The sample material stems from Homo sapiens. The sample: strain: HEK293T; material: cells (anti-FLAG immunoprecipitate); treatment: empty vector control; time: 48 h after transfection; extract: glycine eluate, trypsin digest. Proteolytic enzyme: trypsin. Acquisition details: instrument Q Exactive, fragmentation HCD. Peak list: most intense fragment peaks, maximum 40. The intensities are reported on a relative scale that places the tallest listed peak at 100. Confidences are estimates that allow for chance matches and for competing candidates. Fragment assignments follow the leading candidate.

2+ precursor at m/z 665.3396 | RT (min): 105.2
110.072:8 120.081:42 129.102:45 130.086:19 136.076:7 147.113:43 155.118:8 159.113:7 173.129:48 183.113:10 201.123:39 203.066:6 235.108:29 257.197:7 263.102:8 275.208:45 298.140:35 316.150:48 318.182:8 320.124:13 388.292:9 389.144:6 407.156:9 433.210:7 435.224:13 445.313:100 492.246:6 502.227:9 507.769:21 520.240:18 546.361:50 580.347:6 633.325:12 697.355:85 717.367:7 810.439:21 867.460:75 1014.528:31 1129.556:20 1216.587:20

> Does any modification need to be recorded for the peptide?
Yes, this peptide has trioxidation on C7.

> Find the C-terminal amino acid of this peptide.
K, that is, lysine.

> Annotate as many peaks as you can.
147.113 = y1, 275.208 = y2, 388.292 = y3, 445.313 = y4, 546.361 = y5, 697.355 = y6, 810.439 = y7, 867.460 = y8, 1014.528 = y9, 507.769 = y9++, 1129.556 = y10, 1216.587 = y11, 201.123 = b2, 316.150 = b3, 520.240 = b5, 633.325 = b6, 129.102 = y1-H2O, 130.086 = y1-NH3, 257.197 = y2-H2O, 183.113 = b2-H2O, 298.140 = b3-H2O, 502.227 = b5-H2O, 173.129 = a2, 492.246 = a5, 203.066 = internal-SD, 235.108 = internal-DF-CO, 263.102 = internal-DF, 318.182 = internal-FGL, 320.124 = internal-DFG, 407.156 = internal-SDFG, 433.210 = internal-DFGL, 120.081 = immonium F

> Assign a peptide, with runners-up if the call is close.
LSDFGLC(triox)TGLKK 0.90

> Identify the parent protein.
Serine/threonine-protein kinase 38 (STK38, Q15208), residues 228 to 239; the same sequence is also encoded elsewhere (other genes: 1).

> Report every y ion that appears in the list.
y1, y2, y3, y4, y5, y6, y7, y8, y9, y10 and y11.

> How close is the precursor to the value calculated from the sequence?
Referenced to the computed m/z of 665.3396, the error is 0.0 ppm.